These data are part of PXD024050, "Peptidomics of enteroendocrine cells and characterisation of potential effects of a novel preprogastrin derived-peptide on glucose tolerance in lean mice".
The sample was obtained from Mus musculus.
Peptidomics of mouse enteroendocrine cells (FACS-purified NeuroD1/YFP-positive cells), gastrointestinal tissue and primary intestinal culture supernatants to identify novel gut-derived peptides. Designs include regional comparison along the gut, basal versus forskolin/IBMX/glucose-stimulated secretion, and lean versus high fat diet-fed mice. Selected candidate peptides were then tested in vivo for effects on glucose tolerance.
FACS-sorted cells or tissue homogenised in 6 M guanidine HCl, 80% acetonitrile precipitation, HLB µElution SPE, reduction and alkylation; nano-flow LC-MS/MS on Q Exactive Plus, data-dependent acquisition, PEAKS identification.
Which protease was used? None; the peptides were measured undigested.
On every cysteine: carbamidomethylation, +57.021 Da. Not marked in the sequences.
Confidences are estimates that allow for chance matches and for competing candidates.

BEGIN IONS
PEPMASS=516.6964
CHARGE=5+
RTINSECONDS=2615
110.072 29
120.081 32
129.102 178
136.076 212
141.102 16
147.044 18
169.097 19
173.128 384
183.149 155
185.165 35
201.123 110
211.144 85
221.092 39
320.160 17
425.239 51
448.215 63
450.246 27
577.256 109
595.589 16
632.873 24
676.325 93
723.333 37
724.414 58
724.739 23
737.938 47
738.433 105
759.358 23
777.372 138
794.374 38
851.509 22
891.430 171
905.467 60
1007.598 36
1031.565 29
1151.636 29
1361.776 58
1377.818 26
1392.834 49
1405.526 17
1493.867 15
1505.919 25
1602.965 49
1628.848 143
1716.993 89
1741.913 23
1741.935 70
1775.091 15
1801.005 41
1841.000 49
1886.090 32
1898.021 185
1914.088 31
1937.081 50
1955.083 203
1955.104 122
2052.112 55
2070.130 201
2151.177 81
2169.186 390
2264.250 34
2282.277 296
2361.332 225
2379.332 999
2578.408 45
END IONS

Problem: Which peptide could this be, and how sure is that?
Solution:
1) SLPLVDTHSKRTLLIKTVETRDG: almost certain, 99%

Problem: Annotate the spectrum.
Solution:
- 110.072: imm. H
- 173.128: a2
- 183.149: LP-CO internal
- 201.123: b2
- 211.144: LP internal
- 425.239: PLVD internal
- 448.215: y4
- 577.256: y5
- 676.325: y6
- 759.358: y7-H2O
- 777.372: y7
- 905.467: y8
- 1716.993: y15
- 1937.081: y17-H2O
- 1955.104: y17
- 2052.112: y18-H2O
- 2070.130: y18
- 2151.177: y19-H2O
- 2169.186: y19
- 2264.250: y20-H2O
- 2282.277: y20
- 2361.332: y21-H2O
- 2379.332: y21

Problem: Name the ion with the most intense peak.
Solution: Peak at m/z 2379.332, assigned y21: the last 21 residues (PLVDTHSKRTLLIKTVETRDG), charge 1+.

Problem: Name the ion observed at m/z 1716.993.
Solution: The annotation at m/z 1716.993 is y15, which stands for the last 15 residues (SKRTLLIKTVETRDG), charge 1+.

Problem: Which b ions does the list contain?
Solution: b2.

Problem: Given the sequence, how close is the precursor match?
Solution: Calc. m/z 516.6961, error +0.5 ppm.